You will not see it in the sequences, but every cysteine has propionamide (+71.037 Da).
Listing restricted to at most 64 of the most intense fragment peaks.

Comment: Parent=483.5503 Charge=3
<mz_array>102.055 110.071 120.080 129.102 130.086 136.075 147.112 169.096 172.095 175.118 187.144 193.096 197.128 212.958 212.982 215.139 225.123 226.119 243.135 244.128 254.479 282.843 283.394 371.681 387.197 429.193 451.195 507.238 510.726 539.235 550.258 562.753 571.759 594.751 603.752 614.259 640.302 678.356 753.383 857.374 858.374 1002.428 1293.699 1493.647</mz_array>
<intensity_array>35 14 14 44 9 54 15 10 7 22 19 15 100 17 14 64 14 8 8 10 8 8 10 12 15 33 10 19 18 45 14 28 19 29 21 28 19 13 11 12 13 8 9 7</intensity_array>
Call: ELEGYDKYM(ox)ER
Estimated confidence: high
Modified residues: oxidation on M9
Molecular formula: C62H93N15O23S
Calculated mass: 1447.6289 Da
Error: +0.1 ppm
Explained intensity: 57%
Cleavages seen: 8 of 10
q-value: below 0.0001
Protein match: Leucine-rich repeat-containing protein 57 (LRRC57, A0AAF6DM03)
Residues: 264-274
Organism: Bos taurus
Ions assigned:
102.06	a1
136.08	imm. Y
175.12	y1
215.14	a2
225.12	b2-H2O
243.14	b2
244.13	internal DK
371.68	y5²⁺
387.20	y3-CH4SO
429.19	b4
451.20	y3
507.24	y8-CH4SO²⁺
510.73	y7²⁺
539.24	y8²⁺
550.26	y4-CH4SO
571.76	y9-CH4SO²⁺
594.75	y9-H2O²⁺
603.75	y9²⁺
614.26	y4
678.36	y5-CH4SO
857.37	y6
858.37	y6 isotope
1002.43	y7-H2O

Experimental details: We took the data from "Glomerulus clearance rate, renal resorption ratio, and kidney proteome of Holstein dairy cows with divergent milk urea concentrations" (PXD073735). The analysed material came from Bos taurus. Conditions of this sample: strain: German Holstein; material: kidney cortex and medulla; medium: total mixed ration, 15% crude protein. For digestion, trypsin was used. Instrument = Q Exactive HF.